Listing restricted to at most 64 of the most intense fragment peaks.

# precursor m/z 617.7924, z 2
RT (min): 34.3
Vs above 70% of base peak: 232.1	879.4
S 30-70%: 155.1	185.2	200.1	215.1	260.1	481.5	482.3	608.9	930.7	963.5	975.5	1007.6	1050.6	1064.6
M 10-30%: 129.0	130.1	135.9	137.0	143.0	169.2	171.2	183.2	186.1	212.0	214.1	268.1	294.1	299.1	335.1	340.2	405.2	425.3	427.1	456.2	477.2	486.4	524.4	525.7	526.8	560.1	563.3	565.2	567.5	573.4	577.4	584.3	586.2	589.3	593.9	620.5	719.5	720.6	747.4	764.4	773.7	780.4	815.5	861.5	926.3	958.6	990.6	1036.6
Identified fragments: y1 +K(+8.01) = 155.1 | y2 +L = 268.1 | y4 +GM = 456.2 | y5 +Q = 584.3 | y6 +Y = 747.4 | y7 +N = 861.5 | y8 +N = 975.5 | b2 +C(+57.02)V = 260.1 | a2 = 232.1 | p-H2O²⁺ = 608.9 | Imm-Y = 135.9
Ranking:
* C(+57.02)VNNYQGMLK(+8.01) | secure
Chemical formula: C45[13C]6H83N13[15N]2O16S2
Precursor error: -1.9 ppm
Intensity explained: 25%
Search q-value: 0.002
Protein match: TIP41-like protein (TIPRL, O75663)
Location: 75-84
Protein's organism: Homo sapiens
Order not fixed by the main ion series: C1-V2, G7-M8

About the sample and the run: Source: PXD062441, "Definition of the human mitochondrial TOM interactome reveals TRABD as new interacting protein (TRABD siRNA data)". Sample species: Homo sapiens. Recorded for this sample: strain: HEK293 Flp-In T-REx; material: whole cell lysate; medium: SILAC DMEM high glucose with 10% dialyzed FBS; time: 72 h after siRNA transfection; silac mix: TRABD siRNA versus non-targeting siRNA. Proteins were proteolysed with trypsin. Fragment spectra were generated by HCD and measured on Orbitrap Ascend. Low-resolution MS/MS; allow 0.5 m/z on fragment masses.